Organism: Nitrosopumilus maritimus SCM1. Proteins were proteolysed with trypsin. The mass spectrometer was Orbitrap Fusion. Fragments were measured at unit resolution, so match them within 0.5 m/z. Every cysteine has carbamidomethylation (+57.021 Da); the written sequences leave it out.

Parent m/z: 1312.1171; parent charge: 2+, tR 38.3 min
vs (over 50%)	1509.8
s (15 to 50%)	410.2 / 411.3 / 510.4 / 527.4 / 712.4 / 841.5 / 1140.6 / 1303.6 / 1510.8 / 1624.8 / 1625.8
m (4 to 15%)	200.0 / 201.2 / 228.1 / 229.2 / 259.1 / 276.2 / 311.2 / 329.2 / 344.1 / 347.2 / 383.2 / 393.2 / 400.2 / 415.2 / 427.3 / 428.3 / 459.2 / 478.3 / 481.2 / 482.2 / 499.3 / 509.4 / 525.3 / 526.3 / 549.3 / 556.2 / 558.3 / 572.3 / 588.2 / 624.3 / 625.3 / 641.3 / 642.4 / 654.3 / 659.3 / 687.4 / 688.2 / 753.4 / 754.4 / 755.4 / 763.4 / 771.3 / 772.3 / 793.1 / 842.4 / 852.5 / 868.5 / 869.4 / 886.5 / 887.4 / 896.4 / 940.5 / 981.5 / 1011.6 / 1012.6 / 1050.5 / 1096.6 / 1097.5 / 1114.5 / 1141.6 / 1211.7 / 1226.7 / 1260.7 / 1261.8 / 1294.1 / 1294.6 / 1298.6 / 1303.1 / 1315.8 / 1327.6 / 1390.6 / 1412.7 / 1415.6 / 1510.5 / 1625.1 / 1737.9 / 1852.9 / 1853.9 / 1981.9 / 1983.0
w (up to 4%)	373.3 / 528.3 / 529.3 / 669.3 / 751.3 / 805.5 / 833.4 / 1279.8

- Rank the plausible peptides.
  QVTVVDEDIDPNSAEAVEYAMATR
Posterior probability: 99%
Lower-ranked matches: none found

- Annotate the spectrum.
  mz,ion
228.1,b2
276.2,y2
311.2,b3-H2O
329.2,b3
347.2,y3
400.2,a4
410.2,b4-H2O
428.3,b4
478.3,y4
499.3,a5
509.4,b5-H2O
510.4,b5-NH3
527.4,b5
528.3,b5 13C
549.3,y5
624.3,b6-H2O
625.3,b6-NH3
642.4,b6
712.4,y6
753.4,b7-H2O
754.4,b7-NH3
771.3,b7
841.5,y7
842.4,y7 13C
868.5,b8-H2O
886.5,b8
887.4,b8 13C
940.5,y8
981.5,b9-H2O
1011.6,y9
1012.6,y9 13C
1096.6,b10-H2O
1114.5,b10
1140.6,y10
1141.6,y10 13C
1211.7,y11 or b11
1298.6,y12
1303.1,p-H2O(2+)
1509.8,y14
1624.8,y15
1737.9,y16
1852.9,y17
1853.9,y17 13C
1981.9,y18
1983.0,y18 13C

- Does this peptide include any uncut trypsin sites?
  Zero.

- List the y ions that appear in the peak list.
  y2, y3, y4, y5, y6, y7, y8, y9, y10, y12, y14, y15, y16, y17 and y18.